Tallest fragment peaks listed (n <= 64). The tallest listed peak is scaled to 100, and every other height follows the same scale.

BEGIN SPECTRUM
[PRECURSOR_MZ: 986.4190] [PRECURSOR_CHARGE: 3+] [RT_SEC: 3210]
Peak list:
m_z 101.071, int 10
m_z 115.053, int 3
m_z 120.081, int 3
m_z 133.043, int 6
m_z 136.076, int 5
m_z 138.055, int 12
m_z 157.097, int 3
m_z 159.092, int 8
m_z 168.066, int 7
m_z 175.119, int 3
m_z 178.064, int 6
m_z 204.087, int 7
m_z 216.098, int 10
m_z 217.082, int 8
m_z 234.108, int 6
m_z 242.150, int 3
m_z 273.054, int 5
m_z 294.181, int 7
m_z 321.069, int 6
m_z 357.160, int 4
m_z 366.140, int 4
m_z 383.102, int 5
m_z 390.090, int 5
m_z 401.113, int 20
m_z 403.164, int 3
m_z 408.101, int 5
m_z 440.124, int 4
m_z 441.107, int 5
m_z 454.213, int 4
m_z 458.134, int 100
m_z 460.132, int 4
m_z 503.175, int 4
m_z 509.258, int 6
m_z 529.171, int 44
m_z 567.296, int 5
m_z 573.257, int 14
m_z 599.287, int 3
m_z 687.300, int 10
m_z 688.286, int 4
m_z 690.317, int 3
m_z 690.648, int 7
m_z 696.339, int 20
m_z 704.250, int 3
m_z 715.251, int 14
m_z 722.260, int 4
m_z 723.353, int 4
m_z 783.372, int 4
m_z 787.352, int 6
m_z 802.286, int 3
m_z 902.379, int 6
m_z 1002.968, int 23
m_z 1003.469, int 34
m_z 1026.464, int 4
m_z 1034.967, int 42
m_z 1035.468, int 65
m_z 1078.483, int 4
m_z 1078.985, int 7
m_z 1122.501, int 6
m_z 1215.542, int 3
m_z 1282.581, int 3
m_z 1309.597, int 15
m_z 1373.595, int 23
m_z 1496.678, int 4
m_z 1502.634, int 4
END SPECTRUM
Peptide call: C[Pyro-carbamidomethyl]EQGAWSSPPVC[Carbamidomethyl]LEPC[Carbamidomethyl]TIDVDHM[Oxidation]NR 65% / C[Pyro-carbamidomethyl]EQGAWSSPPVC[Carbamidomethyl]LEPC[Carbamidomethyl]TIDVDH[Oxidation]MNR 5%
Neutral mass: 2956.235 Da
Interpreted peaks (first sequence): 101.071 = Imm-Q | 133.043 = Imm-C(cam) | 159.092 = Imm-W | 175.119 = y1 | 273.054 = b2 | 294.181 = internal-PPV | 357.160 = internal-PVC[Carbamidomethyl] | 383.102 = b3-H2O | 401.113 = b3 | 403.164 = internal-C[Carbamidomethyl]LE | 440.124 = b4-H2O | 441.107 = b4-NH3 | 454.213 = internal-PPVC[Carbamidomethyl] | 458.134 = b4 | 509.258 = y4-CH4SO | 529.171 = b5 | 567.296 = internal-PPVC[Carbamidomethyl]L | 573.257 = y4 | 599.287 = internal-PVC[Carbamidomethyl]LE | 687.300 = y11(2+) | 688.286 = y5 | 696.339 = internal-PPVC[Carbamidomethyl]LE | 715.251 = b6 | 723.353 = y6-CH4SO | 787.352 = y6 | 802.286 = b7 | 902.379 = y7 | 1002.968 = y17-CH4SO(2+) | 1003.469 = y17-CH4SO(2+) 13C | 1034.967 = y17(2+) | 1035.468 = y17(2+) 13C | 1078.483 = y18(2+) | 1078.985 = y18(2+) 13C | 1309.597 = y11-CH4SO | 1373.595 = y11 | 1502.634 = y12

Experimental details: Species sampled: Mus musculus. Conditions of this sample: material: blood plasma. Cleaved with trypsin. Fragmented by HCD.